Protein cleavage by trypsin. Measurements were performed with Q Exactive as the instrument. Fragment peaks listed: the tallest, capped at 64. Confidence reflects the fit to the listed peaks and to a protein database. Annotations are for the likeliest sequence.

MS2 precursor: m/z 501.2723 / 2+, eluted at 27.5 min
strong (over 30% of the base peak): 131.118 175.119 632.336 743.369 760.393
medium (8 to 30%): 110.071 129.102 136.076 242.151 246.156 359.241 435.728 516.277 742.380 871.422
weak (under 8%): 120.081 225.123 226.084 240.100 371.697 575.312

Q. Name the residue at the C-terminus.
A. Arginine, symbol R.

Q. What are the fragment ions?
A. [(175.119, "y1 +R"), (246.156, "y2 +A"), (359.241, "y3 +L"), (575.312, "y5 +SE"), (632.336, "y6 +G"), (760.393, "y7 +Q"), (242.151, "b2 +LQ"), (742.380, "y7-H2O"), (743.369, "y7-NH3"), (371.697, "y7-H2O 2+"), (871.422, "y8-NH3"), (435.728, "y8-H2O 2+"), (225.123, "b2-NH3")]

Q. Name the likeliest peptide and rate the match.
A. LQQGSELAR
Probability correct: 99%

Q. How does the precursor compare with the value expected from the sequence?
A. With a calculated m/z of 501.2724, the error comes to -0.1 ppm.

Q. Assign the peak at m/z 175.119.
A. m/z 175.119 is identified as y1, representing the last residue (R), charge 1+.

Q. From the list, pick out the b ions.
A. b2.